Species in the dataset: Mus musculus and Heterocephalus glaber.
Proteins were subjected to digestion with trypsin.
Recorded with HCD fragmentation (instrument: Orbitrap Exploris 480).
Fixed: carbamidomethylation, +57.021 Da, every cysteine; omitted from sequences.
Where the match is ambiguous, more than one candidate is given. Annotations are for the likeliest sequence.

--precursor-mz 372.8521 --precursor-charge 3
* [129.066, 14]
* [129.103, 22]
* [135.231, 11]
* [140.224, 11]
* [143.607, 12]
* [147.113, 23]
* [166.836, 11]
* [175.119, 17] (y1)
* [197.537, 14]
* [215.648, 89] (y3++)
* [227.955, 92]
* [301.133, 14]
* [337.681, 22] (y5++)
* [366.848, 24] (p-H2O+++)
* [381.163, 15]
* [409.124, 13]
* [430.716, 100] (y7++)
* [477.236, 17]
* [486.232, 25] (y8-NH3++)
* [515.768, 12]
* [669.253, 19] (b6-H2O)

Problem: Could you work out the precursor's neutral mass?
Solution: The expression (m/z − 1.00728) × 3 evaluates to 1115.534 Da.

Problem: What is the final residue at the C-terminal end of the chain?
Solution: Arginine (R)

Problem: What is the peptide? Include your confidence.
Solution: {"QQGEEDVRR": "high"}

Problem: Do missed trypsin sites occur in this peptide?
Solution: 1 missed: after R8.

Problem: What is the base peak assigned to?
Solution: m/z 430.716 is labelled y7++, which refers to the last 7 residues (GEEDVRR), charge 2+.

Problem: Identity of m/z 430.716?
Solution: Peak m/z 430.716 -> y7++: the last 7 residues (GEEDVRR), charge 2+.